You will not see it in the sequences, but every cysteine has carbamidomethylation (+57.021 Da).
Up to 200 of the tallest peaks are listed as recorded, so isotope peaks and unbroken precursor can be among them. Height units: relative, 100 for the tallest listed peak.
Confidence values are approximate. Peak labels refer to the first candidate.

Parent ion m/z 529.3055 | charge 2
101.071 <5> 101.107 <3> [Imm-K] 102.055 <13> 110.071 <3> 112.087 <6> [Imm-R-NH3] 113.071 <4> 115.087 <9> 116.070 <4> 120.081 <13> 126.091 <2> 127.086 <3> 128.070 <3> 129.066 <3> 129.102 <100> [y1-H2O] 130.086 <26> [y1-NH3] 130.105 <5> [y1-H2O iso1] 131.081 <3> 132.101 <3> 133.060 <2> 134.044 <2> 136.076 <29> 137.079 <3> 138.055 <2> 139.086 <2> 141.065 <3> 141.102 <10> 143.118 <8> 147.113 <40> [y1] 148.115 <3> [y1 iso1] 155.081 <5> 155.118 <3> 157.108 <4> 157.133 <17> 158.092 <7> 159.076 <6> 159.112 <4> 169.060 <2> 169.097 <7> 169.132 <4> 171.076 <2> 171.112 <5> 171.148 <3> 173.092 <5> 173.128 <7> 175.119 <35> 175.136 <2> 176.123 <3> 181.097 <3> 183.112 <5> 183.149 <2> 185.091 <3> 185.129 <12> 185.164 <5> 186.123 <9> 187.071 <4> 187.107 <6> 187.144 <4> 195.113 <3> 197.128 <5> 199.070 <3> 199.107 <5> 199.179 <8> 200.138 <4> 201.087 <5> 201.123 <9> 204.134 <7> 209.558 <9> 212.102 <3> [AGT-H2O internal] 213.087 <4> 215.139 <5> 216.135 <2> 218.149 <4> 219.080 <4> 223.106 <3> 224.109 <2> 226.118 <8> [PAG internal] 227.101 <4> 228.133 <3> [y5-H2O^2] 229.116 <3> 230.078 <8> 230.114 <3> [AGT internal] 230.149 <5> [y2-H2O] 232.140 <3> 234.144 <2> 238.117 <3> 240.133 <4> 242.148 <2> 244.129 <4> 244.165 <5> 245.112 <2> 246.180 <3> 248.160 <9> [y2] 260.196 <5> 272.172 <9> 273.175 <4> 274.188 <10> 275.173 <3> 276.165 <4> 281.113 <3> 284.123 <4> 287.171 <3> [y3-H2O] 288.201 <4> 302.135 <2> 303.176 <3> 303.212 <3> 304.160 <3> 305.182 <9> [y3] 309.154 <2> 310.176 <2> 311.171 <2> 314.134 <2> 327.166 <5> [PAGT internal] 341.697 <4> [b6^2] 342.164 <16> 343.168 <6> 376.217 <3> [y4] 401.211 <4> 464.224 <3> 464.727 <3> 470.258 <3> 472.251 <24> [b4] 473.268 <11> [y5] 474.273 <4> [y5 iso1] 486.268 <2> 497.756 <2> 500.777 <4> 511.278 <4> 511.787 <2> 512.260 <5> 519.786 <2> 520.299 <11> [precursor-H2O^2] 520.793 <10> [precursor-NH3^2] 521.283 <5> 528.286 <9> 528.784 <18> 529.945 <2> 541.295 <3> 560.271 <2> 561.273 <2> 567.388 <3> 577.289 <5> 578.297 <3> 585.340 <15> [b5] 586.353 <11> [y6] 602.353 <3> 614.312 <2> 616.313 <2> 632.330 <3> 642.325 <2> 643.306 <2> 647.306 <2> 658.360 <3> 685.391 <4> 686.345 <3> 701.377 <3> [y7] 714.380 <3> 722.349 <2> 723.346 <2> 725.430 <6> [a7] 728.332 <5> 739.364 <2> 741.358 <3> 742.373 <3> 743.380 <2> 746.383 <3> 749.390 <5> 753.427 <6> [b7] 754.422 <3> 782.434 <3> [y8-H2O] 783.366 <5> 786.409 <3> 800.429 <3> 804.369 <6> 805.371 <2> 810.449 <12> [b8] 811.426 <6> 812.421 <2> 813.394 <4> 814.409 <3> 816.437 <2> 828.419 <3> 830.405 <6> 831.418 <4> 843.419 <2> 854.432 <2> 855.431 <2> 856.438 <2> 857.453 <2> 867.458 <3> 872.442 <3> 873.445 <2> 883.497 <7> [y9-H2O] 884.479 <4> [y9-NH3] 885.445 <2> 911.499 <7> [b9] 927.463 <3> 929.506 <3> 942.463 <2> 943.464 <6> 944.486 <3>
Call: RTVDLPAGTK
Probability: 0.99
Alternatives: none
PTMs: none
Mass error: +3.5 ppm
Explained intensity: 33%
Residues whose order the peaks leave open: R1-V3

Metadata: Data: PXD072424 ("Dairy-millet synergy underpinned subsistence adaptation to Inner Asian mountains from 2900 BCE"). Recorded for this sample: organism: Homo sapiens; material: dental calculus; extract: EDTA demineralization, FASP tryptic digest. The proteins were cleaved with trypsin. Recorded on Q Exactive HF.